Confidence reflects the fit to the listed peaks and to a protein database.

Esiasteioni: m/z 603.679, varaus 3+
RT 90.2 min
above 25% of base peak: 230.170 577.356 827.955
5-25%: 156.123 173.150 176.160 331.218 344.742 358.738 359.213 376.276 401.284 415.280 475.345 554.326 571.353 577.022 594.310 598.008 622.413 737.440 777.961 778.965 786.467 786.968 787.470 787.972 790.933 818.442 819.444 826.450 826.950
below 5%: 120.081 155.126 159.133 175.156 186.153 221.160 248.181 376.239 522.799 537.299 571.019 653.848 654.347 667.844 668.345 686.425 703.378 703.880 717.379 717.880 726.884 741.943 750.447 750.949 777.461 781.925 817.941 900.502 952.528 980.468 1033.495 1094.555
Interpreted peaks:
376.276	y1
475.345	y2
622.413	y3
737.440	y4
980.468	y5
359.213	b1
358.738	b2 2+
415.280	b3 2+
594.310	b5 2+
667.844	b6 2+
717.379	b7 2+
331.218	a1
571.019	precursor-H3PO4 3+
598.008	precursor-NH3 3+
120.081	imm F
230.170	whole tag
668.345	b6 2+ iso1
Hits:
  [TMT6plex]-EK[TMT6plex]LY[Phospho]DFVK[TMT6plex] [high, 99%]
Molecular formula: C74[13C]12H137N13[15N]3O23P
Theoretical neutral mass: 1808.0094 Da
Cleavages seen: 7 of 7
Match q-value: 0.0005
Neutral mass: 1808.015 Da
Order not fixed by the main ion series: none

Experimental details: The sample analysed here came from Homo sapiens. enzyme=trypsin. Precursors were fragmented using HCD.